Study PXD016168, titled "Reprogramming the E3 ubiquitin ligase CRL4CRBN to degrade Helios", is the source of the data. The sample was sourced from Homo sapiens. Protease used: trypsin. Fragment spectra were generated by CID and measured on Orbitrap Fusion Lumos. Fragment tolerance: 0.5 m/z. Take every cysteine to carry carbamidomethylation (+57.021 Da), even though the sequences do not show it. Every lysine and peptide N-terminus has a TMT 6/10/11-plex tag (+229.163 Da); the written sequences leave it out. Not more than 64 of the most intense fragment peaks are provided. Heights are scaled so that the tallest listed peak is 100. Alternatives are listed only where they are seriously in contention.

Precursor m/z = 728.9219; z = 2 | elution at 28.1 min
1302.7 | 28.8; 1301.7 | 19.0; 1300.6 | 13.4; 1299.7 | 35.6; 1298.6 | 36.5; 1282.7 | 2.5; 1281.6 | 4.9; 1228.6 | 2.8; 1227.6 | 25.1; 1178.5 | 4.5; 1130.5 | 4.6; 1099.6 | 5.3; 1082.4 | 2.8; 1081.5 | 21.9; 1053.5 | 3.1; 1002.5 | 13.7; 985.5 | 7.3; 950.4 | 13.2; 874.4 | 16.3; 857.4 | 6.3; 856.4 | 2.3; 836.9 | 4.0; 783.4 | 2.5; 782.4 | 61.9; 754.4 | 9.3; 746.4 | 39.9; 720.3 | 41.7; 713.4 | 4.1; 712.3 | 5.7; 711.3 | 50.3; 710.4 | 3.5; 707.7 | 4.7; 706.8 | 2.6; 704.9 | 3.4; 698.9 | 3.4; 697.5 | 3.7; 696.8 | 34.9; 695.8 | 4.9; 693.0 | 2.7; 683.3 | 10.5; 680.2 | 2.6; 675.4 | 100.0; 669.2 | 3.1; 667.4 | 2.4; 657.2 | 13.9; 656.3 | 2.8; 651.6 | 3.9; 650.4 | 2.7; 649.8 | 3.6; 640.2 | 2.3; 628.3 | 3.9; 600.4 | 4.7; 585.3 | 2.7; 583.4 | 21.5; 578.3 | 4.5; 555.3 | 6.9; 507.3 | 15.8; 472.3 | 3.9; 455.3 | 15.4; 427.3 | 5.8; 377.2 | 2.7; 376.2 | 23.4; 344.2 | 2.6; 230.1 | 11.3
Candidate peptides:
1. PQQQAPAMK 0.99
Mods: only the fixed ones; Molecular formula: C58[13C]8H111N15[15N]2O17S; Calculated monoisotopic mass: 1455.8274 Da; Precursor error: +1.3 ppm; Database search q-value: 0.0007; Protein: PHD finger protein 3 (PHF3, Q92576); Organism: Homo sapiens; Precursor neutral mass: 1455.829 Da; Order not shown by the fragments: none
Interpreted peaks: y1 at 376.2, y1 iso1 at 377.2, a2 at 427.3, b2 at 455.3, y2 at 507.3, a3 at 555.3, y3 at 578.3, b3 at 583.4, y4 at 675.4, a4 at 683.3, b4 at 711.3, b4 iso1 at 712.3, precursor-18(2+) at 720.3, y5 at 746.4, a5 at 754.4, b5 at 782.4, b5 iso1 at 783.4, y6-18 at 856.4, y6-17 at 857.4, y6 at 874.4, b7 at 950.4, y7-17 at 985.5, y7 at 1002.5, a8 at 1053.5, b8 at 1081.5, b8 iso1 at 1082.4, y8 at 1130.5